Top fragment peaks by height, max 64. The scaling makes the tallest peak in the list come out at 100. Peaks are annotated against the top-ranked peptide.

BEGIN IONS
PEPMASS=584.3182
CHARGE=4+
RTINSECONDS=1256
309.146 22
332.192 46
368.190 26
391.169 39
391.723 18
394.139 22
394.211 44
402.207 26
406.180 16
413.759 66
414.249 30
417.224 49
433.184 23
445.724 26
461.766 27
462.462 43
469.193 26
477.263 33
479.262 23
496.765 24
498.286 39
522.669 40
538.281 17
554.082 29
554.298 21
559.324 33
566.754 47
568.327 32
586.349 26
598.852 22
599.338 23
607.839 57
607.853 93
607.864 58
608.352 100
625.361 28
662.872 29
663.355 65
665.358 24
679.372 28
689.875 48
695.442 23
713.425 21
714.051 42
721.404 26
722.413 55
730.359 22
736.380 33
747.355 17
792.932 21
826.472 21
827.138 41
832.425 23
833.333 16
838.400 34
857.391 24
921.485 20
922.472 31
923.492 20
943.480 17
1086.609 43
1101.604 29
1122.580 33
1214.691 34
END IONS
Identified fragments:
332.192 y3
413.759 y8(2+)
496.765 b11(2+)
554.298 b6
559.324 y11(2+)
598.852 y12-H2O(2+)
599.338 y12-NH3(2+)
607.853 y12(2+)
608.352 y12(2+) M+1
662.872 y13-H2O(2+)
663.355 y13-NH3(2+)
713.425 y7
792.932 y16(2+)
921.485 b10
1214.691 y12
Putative IDs:
1) AAEGPKPVGNAQPSGFLKPVGNAK, 0.90
Formula: C104H168N30O31 | Matched intensity: 29% | Bond coverage: 9 of 23 | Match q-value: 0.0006 | Residues whose order the peaks leave open: A1-K6, P7-V8, G9-N10, S14-F16, K18-G21, N22-K24

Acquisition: The sample was prepared from Ovis aries. Proteomic profiling of biodegradable small-diameter tissue-engineered vascular grafts explanted from the sheep carotid artery after long-term implantation, to find molecular signatures of graft remodelling or failure. Grafts are compared with intact contralateral carotid arteries from the same animals. Proteins were digested with trypsin. For these measurements the instrument was timsTOF Pro.